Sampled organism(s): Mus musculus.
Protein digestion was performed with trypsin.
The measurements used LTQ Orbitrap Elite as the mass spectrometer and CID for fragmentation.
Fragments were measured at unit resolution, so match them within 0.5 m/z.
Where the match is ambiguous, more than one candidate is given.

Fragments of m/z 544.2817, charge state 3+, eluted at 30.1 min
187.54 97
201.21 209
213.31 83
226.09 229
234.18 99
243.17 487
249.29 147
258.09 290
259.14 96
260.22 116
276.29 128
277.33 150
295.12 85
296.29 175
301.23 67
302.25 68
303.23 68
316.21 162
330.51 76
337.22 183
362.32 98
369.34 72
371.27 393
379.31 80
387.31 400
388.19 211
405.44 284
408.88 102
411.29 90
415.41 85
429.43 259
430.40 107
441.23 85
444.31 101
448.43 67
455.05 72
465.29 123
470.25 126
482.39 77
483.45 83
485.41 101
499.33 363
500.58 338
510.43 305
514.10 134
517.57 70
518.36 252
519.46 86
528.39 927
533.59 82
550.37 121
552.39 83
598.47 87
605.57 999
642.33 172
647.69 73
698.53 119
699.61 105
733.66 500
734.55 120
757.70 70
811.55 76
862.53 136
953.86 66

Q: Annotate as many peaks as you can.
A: 276.29: y2+, 405.44: y3+, 518.36: y4+, 605.57: y5+, 733.66: y6+, 552.39: y9++, 201.21: b2+, 316.21: b3+, 429.43: b4+, 528.39: b5+, 642.33: b6+, 514.10: b9++, 387.31: y3-H2O+, 757.70: y13-H2O++, 411.29: b4-H2O+, 510.43: b5-H2O+, 519.46: y4+ isotope, 734.55: y6+ isotope

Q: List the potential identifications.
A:
* VTDLVNQQQSLEEK 99%

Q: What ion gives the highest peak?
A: The ion y5+ gives the peak at m/z 605.57; it corresponds to the last 5 residues (SLEEK), charge 1+.

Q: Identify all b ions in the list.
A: b2, b3, b4, b5, b6 and b9.

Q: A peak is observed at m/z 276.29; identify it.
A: The peak at m/z 276.29 belongs to y2+, i.e. the last 2 residues (EK), charge 1+.